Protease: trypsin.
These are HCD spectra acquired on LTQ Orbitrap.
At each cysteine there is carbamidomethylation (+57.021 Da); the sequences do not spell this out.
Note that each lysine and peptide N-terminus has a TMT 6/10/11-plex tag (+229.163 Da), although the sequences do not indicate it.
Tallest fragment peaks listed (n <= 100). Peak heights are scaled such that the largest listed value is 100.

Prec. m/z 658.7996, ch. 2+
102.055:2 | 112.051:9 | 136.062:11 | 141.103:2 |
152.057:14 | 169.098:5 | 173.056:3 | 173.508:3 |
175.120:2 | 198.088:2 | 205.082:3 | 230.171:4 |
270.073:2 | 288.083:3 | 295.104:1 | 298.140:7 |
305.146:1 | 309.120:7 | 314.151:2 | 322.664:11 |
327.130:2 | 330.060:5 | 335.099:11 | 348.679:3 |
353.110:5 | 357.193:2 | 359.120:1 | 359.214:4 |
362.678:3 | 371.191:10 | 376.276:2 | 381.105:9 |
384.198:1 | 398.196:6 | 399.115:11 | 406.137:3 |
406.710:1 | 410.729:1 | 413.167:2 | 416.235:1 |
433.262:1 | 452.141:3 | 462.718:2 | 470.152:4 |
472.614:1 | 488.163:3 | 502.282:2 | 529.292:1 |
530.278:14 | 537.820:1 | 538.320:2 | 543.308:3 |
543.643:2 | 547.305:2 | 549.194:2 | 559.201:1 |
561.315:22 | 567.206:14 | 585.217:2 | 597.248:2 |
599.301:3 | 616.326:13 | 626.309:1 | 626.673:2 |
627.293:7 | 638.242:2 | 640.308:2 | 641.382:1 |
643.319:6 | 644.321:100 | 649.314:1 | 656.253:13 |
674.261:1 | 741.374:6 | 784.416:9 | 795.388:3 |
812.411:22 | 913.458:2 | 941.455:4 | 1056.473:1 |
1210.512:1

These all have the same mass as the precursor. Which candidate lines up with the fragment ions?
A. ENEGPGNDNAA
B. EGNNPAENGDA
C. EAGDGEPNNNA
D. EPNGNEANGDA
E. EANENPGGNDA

B

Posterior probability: 99%
Marked peaks:
ion	m/z
imm(E)	102.055
internal-PA-CO	141.103
internal-PA	169.098
internal-GD	173.056
y_2	205.082
intact tag	230.171
internal-PAE	298.140
y_4-NH3	359.120
b_1	359.214
b_2	416.235
y_5-NH3	488.163
a_3	502.282
b_3	530.278
y_6-NH3	559.201
a_4	616.326
b_4-H2O	626.309
b_4-NH3	627.293
b_4	644.321
y_7-NH3	656.253
b_5	741.374
a_6	784.416
b_6-NH3	795.388
b_6	812.411
a_7	913.458
b_7	941.455
b_10-NH3	1210.512